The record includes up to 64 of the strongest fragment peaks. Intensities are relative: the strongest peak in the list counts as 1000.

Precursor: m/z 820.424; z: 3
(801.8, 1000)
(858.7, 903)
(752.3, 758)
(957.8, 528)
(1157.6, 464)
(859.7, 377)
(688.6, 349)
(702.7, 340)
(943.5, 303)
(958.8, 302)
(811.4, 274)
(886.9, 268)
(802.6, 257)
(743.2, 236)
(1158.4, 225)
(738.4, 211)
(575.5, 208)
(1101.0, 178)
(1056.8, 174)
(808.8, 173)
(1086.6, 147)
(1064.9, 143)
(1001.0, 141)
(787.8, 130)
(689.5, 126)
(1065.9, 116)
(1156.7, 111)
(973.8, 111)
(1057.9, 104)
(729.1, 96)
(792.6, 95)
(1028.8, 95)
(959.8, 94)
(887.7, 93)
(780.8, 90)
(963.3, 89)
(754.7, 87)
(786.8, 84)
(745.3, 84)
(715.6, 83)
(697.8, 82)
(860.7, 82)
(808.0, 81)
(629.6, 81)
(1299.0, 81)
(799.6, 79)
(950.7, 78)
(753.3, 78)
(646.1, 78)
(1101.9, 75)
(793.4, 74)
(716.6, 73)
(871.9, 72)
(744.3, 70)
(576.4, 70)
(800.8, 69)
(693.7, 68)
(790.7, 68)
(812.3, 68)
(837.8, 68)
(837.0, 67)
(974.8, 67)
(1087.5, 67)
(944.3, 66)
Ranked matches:
* EAMDKGELVSDDLVVGIIDEAIK, firm, 99%
Calculated mass: 2458.2513 Da | Explained intensity: 56% | Bond coverage: 8 of 22 | Observed mass: 2458.250 Da | Order not fixed by the main ion series: E1-M3, D4-D12, G16-I17, I18-D19, E20-A21, I22-K23
Peak annotations:
575.5: y5 or b5
646.1: b12^2
688.6: y6
689.5: y6 iso1
693.7: b13-H2O^2
702.7: b13^2
743.2: b14-H2O^2
752.3: b14^2
792.6: b15-H2O^2
801.8: b15^2 or y7
858.7: y8
859.7: y8 iso1
886.9: b17^2
957.8: y9
958.8: y9 iso1
1001.0: b19^2
1056.8: y10
1057.9: y10 iso1
1064.9: y20^2
1101.0: b21^2

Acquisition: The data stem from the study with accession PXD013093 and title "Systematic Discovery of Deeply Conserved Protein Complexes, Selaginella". The sample was prepared from Selaginella moellendorffii. Sample details: run type: fraction series; material: green tissue; extract: native protein extract, size exclusion chromatography; fraction: SEC fraction 26. Enzymatic digestion was performed using trypsin. Instrument = Orbitrap Fusion Lumos. Low-resolution MS/MS; allow 0.5 m/z on fragment masses.